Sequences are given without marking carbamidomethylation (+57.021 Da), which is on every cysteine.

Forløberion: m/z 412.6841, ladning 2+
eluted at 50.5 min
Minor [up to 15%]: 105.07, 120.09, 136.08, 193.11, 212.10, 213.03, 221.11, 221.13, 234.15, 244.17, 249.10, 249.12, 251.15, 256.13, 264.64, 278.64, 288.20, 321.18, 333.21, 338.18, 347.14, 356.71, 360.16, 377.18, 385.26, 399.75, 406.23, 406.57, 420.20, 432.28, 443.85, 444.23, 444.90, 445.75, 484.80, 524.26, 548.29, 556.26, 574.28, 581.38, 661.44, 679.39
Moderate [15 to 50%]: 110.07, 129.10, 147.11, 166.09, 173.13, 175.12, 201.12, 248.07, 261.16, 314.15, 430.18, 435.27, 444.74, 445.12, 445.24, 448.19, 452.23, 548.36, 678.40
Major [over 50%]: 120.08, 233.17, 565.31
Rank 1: SCVTPNF
P(correct): 80%
Neutral mass: 823.354 Da
Ions assigned:
- imm F, 120.08
- y1, 166.09
- b2, 248.07
- b3, 347.14
- y3-NH3, 360.16
- y3, 377.18
- b4-H2O, 430.18
- b4, 448.19

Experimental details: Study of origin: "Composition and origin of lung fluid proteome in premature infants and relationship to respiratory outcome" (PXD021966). Origin (species): Homo sapiens. The sample: material: tracheal aspirate; clinical group: intubated premature infant with lung injury. Proteolysis: trypsin. Instrument: Q Exactive (fragmentation by HCD).